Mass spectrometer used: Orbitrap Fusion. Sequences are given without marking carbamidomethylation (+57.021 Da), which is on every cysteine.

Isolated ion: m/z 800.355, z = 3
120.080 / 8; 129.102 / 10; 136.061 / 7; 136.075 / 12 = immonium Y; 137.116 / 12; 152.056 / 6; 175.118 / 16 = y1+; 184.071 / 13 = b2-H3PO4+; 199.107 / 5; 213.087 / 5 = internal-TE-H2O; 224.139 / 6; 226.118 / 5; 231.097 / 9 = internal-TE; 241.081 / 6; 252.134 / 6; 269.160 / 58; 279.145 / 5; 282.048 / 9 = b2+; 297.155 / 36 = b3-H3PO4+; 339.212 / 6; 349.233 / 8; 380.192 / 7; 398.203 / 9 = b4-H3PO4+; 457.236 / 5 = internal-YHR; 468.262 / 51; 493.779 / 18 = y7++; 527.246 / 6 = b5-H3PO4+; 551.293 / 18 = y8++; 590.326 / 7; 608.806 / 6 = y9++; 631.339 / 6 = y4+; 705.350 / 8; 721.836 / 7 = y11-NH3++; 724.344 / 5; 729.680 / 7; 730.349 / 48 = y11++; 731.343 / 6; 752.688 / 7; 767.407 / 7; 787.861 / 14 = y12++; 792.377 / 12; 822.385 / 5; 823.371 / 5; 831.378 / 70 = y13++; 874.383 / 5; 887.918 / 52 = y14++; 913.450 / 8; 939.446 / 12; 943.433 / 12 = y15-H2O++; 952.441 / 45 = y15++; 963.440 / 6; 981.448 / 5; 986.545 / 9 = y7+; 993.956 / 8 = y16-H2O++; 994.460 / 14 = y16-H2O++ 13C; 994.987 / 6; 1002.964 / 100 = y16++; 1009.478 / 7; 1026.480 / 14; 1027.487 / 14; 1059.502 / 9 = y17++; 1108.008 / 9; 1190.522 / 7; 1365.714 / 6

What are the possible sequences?
#1 NS(+79.97)ITEISDNEDDLLEYHRR, very strong, 99%